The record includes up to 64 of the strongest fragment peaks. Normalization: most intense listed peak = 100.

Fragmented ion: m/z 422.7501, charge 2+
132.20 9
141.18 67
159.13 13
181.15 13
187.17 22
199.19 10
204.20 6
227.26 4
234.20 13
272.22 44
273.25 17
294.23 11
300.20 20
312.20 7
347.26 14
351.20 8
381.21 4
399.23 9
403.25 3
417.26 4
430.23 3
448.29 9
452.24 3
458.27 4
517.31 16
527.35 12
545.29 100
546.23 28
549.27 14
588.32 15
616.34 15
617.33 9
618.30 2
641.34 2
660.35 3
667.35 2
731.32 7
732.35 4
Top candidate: LWPTLSK, 0.98
Modified residues: none
Calculated monoisotopic mass: 843.4854 Da
Precursor mass error: +0.2 ppm
Intensity explained: 49%
Bond coverage: 5 of 6
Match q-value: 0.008
Organism: Mus musculus
Precursor neutral mass: 843.486 Da
Residues whose order the peaks leave open: S6-K7
Fragment assignments:
imm. W	159.13
y2+	234.20
a2+	272.22
b2+	300.20
y3+	347.26
y4-H2O+	430.23
y4+	448.29
y5-H2O+	527.35
y5+	545.29
y5+ 13C	546.23
y6+	731.32
y6+ 13C	732.35

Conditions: Sample: Mus musculus. Recorded for this sample: strain: Swiss; material: brain synaptic membrane fraction; time: postnatal day 15. Proteolytic enzyme: trypsin. How were the spectra acquired? On Orbitrap Fusion, using HCD. Fragment tolerance: 0.5 m/z.